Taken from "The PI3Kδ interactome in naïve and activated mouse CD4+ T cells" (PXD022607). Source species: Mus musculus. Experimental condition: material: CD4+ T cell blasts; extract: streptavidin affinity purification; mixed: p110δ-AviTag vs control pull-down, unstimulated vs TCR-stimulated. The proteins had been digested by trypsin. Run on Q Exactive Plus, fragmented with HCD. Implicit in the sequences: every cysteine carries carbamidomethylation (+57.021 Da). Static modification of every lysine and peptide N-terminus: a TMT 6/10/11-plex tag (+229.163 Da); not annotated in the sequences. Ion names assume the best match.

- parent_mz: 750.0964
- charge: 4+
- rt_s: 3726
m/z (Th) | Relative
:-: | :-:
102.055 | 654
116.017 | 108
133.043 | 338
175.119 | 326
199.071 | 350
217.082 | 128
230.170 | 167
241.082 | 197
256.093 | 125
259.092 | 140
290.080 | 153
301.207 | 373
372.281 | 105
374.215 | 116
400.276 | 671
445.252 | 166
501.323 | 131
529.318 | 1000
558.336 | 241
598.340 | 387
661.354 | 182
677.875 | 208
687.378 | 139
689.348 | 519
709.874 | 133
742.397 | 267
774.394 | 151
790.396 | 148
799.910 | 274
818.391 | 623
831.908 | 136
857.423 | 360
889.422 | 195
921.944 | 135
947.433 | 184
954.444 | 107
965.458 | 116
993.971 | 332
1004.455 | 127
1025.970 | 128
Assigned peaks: y1 175.119, y3 374.215, y4 445.252, y5 558.336, y6 687.378, y12++ 709.874, y13++ 774.394, y14++ 831.908, y15++ 889.422, y18++ 1025.970, b1 301.207, b2 400.276, b3 529.318, b4 689.348, b5 818.391, b6 947.433, b7 1004.455, y12-CH4SO++ 677.875, y13-CH4SO++ 742.397, y14-CH4SO++ 799.910, y15-CH4SO++ 857.423, y18-CH4SO++ 993.971, a2 372.281, a3 501.323, a4 661.354, a5 790.396, int. SE-H2O 199.071, int. SE 217.082, int. EE-H2O 241.082, int. EE 259.092, int. EC 290.080, immonium E 102.055, immonium C(cam) 133.043, cleaved tag 230.170
Peptide candidates:
1. AVECEEGSEDDESLREM(ox)VELAAQR [very strong]
PTMs: oxidation on M17; Calculated monoisotopic mass: 2996.3542 Da; Precursor mass error: +0.8 ppm; Share of listed intensity explained: 91%; Backbone bonds with an ion: 16 of 23; Source protein: Cleavage and polyadenylation specificity factor subunit 3 (Cpsf3, Q9QXK7)